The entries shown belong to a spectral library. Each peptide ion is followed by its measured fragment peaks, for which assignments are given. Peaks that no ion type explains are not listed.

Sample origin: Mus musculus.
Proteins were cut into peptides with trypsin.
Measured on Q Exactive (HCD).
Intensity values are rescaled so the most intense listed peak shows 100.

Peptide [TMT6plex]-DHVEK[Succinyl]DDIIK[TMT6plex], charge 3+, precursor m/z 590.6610
102.0553  7 = E immonium
110.0716  6 = H immonium
230.1702  72 = cleaved tag
241.6317  11 = b2++
344.1458  6 = internal-K[Succinyl]D
345.1971  60 = b1
355.6871  10 = b4++
376.2757  100 = y1
454.2616  23 = a2
459.1713  11 = internal-K[Succinyl]DD
469.7424  12 = b5++
482.2562  96 = b2
489.3600  86 = y2
527.2574  9 = b6++
553.3295  12 = a3
575.7634  8 = b7-H2O++
581.3245  35 = b3
584.7699  12 = b7++
602.4439  25 = y3
710.3663  31 = b4
717.4703  11 = y4
832.4981  10 = y5
Est. probability: 90%